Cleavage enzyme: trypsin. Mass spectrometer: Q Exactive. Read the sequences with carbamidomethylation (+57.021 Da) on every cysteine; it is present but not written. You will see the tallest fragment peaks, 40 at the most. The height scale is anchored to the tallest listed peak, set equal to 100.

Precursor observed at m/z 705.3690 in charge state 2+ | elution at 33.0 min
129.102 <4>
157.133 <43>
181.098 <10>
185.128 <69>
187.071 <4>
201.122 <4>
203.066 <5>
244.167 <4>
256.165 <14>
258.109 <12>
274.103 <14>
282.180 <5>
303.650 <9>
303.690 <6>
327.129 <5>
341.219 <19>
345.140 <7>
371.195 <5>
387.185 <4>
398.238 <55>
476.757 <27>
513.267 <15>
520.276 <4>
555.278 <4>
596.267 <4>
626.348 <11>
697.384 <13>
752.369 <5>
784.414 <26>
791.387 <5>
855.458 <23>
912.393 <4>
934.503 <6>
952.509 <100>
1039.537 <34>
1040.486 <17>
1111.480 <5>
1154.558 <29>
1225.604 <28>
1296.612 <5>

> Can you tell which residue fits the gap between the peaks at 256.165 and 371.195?
The peaks are 115.030 apart, matching aspartate (D) with residue mass 115.027.

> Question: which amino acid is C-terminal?
Lysine, K.

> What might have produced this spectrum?
LAADSPASALDGPPK
Reliability: almost certain

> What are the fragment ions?
y10+ 952.509, b2+ 185.128, y4+ 398.238, a2+ 157.133, y11+ 1039.537, y12+ 1154.558, y13+ 1225.604, y10++ 476.757, y8+ 784.414, y9+ 855.458, y3+ 341.219, y5+ 513.267, int ADS 274.103, b3+ 256.165, y7+ 697.384, int AAD 258.109, y6+ 626.348, int AADS 345.140, y10-H2O+ 934.503, b4+ 371.195, int DS 203.066, b6+ 555.278, y2+ 244.167, int SALD 387.185, y11++ 520.276, y1-H2O+ 129.102, int AD 187.071

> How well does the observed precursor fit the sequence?
Computed m/z 705.3672, giving +2.6 ppm error.

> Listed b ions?
b2, b3, b4 and b6.

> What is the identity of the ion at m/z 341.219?
The signal at m/z 341.219 is annotated y3+: the last 3 residues (PPK), charge 1+.